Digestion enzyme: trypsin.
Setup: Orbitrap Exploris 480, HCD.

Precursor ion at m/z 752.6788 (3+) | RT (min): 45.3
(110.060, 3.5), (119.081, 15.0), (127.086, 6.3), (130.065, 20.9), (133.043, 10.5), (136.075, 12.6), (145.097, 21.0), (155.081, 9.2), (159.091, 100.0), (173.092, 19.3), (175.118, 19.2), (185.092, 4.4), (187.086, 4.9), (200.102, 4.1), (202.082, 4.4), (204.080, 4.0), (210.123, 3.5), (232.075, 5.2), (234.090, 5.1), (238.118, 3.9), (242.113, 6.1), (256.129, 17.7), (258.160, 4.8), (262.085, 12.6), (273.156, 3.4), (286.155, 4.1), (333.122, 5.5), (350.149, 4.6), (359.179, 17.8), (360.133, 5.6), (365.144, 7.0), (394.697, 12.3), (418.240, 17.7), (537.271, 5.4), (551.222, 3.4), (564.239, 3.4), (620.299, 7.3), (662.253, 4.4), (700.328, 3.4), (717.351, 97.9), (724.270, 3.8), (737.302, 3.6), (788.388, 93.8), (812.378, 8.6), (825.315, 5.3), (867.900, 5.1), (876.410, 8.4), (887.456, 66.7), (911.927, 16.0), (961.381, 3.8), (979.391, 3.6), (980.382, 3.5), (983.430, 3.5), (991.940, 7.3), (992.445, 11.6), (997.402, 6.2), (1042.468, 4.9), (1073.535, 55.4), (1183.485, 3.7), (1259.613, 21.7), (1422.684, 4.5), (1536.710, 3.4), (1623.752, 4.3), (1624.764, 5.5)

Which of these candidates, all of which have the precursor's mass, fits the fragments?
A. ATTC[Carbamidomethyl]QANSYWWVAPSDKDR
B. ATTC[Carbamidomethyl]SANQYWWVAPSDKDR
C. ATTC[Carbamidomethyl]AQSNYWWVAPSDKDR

Chosen: C (ATTC[Carbamidomethyl]AQSNYWWVAPSDKDR). Count of matched b and y ions: 20 for A, 18 for B and 22 for C.

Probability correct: 99%
Identified fragments: 133.043: imm C(cam), 136.075: imm Y, 145.097: a2, 155.081: b2-H2O, 159.091: imm W, 173.092: b2, 175.118: y1, 185.092: internal PS, 200.102: internal AQ, 202.082: internal SN, 204.080: internal C[Carbamidomethyl]A-CO, 232.075: internal C[Carbamidomethyl]A, 234.090: internal TC[Carbamidomethyl]-CO, 256.129: b3-H2O, 258.160: internal WV-CO, 262.085: internal TC[Carbamidomethyl], 286.155: internal WV, 333.122: internal TC[Carbamidomethyl]A, 350.149: internal YW, 359.179: y6²⁺, 360.133: internal C[Carbamidomethyl]AQ, 365.144: internal SNY, 394.697: y7²⁺, 418.240: y3, 537.271: y9²⁺, 551.222: internal SNYW, 620.299: y5, 700.328: y6-NH3, 717.351: y6, 788.388: y7, 812.378: y13²⁺, 867.900: y14-NH3²⁺, 876.410: y14²⁺, 887.456: y8, 911.927: y15²⁺, 979.391: b9-H2O, 980.382: b9-NH3, 983.430: y16-NH3²⁺, 991.940: y16²⁺, 992.445: y16²⁺ M+1, 997.402: b9, 1042.468: y17²⁺, 1073.535: y9, 1183.485: b10, 1259.613: y10, 1422.684: y11, 1536.710: y12, 1623.752: y13, 1624.764: y13 M+1